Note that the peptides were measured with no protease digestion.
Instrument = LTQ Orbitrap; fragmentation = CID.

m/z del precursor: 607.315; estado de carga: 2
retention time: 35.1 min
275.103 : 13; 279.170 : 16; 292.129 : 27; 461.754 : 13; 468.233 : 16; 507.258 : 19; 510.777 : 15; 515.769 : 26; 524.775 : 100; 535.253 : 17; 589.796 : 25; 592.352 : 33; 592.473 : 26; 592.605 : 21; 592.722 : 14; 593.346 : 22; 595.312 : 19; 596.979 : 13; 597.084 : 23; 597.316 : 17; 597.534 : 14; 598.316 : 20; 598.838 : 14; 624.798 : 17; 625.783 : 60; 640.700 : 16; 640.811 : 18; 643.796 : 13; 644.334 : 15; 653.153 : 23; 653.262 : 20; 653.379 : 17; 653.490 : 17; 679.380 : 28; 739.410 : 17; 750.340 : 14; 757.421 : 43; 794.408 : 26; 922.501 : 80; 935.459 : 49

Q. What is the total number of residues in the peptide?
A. Residue count: 10.

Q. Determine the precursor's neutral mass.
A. 1212.615 Da [(m/z − 1.00728) × 2].

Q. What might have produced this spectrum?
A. YQKDSQGKLF, 99%

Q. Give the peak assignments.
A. y2 279.170 | y6 679.380 | y7 794.408 | y8 922.501 | y8++ 461.754 | b2 292.129 | b4 535.253 | b6 750.340 | b8 935.459 | b8++ 468.233 | b9++ 524.775 | b2-NH3 275.103 | b9-H2O++ 515.769 | a4 507.258

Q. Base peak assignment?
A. The ion observed at m/z 524.775 is b9++. It represents the first 9 residues (YQKDSQGKL), charge 2+.

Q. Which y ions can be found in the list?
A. y2, y6, y7 and y8.

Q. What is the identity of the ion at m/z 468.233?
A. The peak at m/z 468.233 belongs to b8++, i.e. the first 8 residues (YQKDSQGK), charge 2+.